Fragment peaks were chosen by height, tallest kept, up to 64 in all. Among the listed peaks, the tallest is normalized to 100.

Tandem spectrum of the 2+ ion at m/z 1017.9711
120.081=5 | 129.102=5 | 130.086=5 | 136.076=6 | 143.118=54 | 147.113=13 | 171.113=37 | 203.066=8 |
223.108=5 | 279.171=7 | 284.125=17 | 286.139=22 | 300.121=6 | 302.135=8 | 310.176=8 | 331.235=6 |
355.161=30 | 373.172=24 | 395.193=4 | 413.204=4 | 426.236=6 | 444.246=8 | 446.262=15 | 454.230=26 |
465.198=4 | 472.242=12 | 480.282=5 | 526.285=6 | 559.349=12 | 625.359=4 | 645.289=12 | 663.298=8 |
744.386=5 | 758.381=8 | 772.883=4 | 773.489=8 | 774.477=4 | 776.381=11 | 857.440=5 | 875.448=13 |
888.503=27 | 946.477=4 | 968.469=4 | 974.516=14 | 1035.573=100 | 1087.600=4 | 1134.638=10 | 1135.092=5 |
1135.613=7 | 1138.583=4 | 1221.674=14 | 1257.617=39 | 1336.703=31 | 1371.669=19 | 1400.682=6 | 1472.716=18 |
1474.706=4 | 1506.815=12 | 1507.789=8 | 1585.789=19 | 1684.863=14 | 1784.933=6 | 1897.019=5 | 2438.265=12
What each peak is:
147.113 y1 +K
968.469 y8
1138.583 y10 +AV
1400.682 y12 +N(+0.98)F
129.102 y1-18
130.086 y1-17
120.081 F immonium
136.076 Y immonium
Proposed sequence: DGTPTYN(+0.98)FAVAIDDYLMK, probability 50% or other, probability 50%
Observed mass: 2033.928 Da

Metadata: The origin of the sample is Bacillus subtilis subsp. subtilis str. 168. Conditions of this sample: strain: 168. The protein sample was treated with trypsin for digestion. Which instrument? Q Exactive.